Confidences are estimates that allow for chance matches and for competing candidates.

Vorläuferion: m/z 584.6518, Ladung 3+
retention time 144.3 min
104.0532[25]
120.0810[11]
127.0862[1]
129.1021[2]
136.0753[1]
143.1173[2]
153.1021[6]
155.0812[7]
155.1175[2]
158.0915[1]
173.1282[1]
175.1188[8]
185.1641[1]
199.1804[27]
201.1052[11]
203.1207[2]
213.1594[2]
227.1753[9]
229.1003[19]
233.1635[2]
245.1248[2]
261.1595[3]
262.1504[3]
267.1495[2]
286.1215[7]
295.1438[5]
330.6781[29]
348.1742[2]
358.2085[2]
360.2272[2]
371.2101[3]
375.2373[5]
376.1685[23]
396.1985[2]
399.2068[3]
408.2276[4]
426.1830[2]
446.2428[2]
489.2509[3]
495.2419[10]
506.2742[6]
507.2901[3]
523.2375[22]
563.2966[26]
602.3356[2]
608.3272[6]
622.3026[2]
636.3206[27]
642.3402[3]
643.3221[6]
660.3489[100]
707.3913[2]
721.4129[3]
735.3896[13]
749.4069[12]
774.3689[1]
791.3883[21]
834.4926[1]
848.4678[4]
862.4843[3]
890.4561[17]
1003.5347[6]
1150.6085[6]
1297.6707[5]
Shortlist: {"ILPMFFIVMPGMISR": "very high, 99%"}
Modified residues: none | Molecular formula: C83H134N18O17S3 | Theoretical neutral mass: 1750.9336 Da | Error: -0.0 ppm | Matched intensity: 91% | Cleavages seen: 12 of 14 | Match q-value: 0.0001 | Protein's organism: Mus musculus | Order not shown by the fragments: P3-M4
Marked peaks:
- 175.1188: y1
- 262.1504: y2
- 375.2373: y3
- 506.2742: y4
- 563.2966: y5
- 660.3489: y6
- 330.6781: y6++
- 791.3883: y7
- 396.1985: y7++
- 890.4561: y8
- 1003.5347: y9
- 1150.6085: y10
- 1297.6707: y11
- 227.1753: b2
- 602.3356: b5
- 749.4069: b6
- 862.4843: b7
- 158.0915: y1-NH3
- 245.1248: y2-NH3
- 358.2085: y3-NH3
- 489.2509: y4-NH3
- 642.3402: y6-H2O
- 643.3221: y6-NH3
- 774.3689: y7-NH3
- 199.1804: a2
- 721.4129: a6
- 834.4926: a7
- 127.0862: internal-PG-CO
- 155.0812: internal-PG
- 185.1641: internal-IV-CO
- 201.1052: internal-PM-CO
- 213.1594: internal-IV
- 229.1003: internal-PM
- 233.1635: internal-FI-CO
- 261.1595: internal-FI
- 267.1495: internal-FF-CO
- 286.1215: internal-MPG
- 295.1438: internal-FF
- 360.2272: internal-FIV
- 376.1685: internal-PMF
- 399.2068: internal-PGMI
- 408.2276: internal-FFI
- 426.1830: internal-MFF
- 523.2375: internal-PMFF
- 636.3206: internal-PMFFI
- 735.3896: internal-PMFFIV
- 104.0532: imm(M)
- 120.0810: imm(F)

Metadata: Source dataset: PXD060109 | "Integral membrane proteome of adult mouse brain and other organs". Material from Mus musculus was analysed. The sample: genotype: wild type; material: kidney; extract: integral membrane fraction (carbonate-extracted); time: adult. Peptides were produced with trypsin as the protease.